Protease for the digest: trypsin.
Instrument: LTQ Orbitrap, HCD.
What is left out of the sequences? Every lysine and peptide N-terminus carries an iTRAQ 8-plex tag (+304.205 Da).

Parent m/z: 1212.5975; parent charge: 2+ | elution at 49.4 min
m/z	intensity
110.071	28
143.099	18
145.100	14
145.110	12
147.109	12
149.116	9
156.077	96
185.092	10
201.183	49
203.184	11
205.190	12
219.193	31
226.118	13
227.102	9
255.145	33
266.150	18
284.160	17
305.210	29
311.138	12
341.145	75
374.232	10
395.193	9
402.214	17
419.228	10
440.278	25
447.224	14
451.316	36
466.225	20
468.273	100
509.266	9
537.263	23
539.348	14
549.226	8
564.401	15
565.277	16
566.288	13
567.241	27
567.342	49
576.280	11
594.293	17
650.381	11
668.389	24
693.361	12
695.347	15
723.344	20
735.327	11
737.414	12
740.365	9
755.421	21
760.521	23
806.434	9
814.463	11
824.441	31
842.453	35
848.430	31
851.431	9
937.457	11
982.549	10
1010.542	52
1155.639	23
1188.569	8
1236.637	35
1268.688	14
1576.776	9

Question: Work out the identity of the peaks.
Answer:
| m/z | ion |
|---|---|
| 156.08 | y1 +H |
| 255.15 | y2 +V |
| 402.21 | y3 +F |
| 565.28 | y4 +Y |
| 848.43 | y7 +PSV |
| 1188.57 | y10 +PQD |
| 468.27 | b1 +Y |
| 567.34 | b2 +V |
| 668.39 | b3 +T |
| 755.42 | b4 +S |
| 842.45 | b5 +S |
| 1010.54 | b7 +PA |
| 1236.64 | b9 +PE |
| 1576.78 | b12 +PQD |
| 650.38 | b3-H2O |
| 737.41 | b4-H2O |
| 824.44 | b5-H2O |
| 440.28 | a1 |
| 539.35 | a2 |
| 814.46 | a5 |
| 982.55 | a7 |
| 185.09 | internal SP |
| 226.12 | internal PQ |
| 227.10 | internal PE |
| 266.15 | internal PAP |
| 284.16 | internal PSV |
| 311.14 | internal YF |
| 341.15 | internal PQD |
| 395.19 | internal PAPE |
| 447.22 | internal PSVY |
| 567.24 | internal PEPQD |
| 594.29 | internal PSVYF |
| 693.36 | internal PSVYFV |
| 110.07 | Imm-H |
| 305.21 | cleaved tag |

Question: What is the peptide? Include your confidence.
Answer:
#1 YVTSSPAPEPQDPSVYFVH [99%]

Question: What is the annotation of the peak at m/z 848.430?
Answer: The ion y7 accounts for m/z 848.430: the last 7 residues (PSVYFVH), charge 1+.

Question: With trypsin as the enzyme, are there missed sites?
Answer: Zero.